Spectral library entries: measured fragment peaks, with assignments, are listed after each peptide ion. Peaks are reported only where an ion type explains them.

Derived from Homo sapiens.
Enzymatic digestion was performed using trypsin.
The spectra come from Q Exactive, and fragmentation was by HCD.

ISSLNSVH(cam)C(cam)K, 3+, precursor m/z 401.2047
Mz = 84.082; intensity = 197; id = imm K-17
Mz = 86.098; intensity = 999; id = imm L/I
Mz = 87.056; intensity = 35; id = imm N
Mz = 110.072; intensity = 65; id = imm H
Mz = 129.103; intensity = 289; id = y1-18
Mz = 130.087; intensity = 76; id = y1-17
Mz = 147.076; intensity = 40; id = internal-SS-28
Mz = 147.113; intensity = 109; id = y1
Mz = 173.129; intensity = 215; id = a2
Mz = 175.071; intensity = 38; id = internal-SS
Mz = 201.124; intensity = 71; id = b2
Mz = 270.145; intensity = 40; id = b3-18
Mz = 307.143; intensity = 54; id = y2
Mz = 457.728; intensity = 28; id = y7^2
Mz = 495.226; intensity = 26; id = internal-NSVH(cam)
Mz = 501.223; intensity = 78; id = y3
Mz = 687.323; intensity = 59; id = y5
Mz = 801.366; intensity = 80; id = y6
How sure: 0.90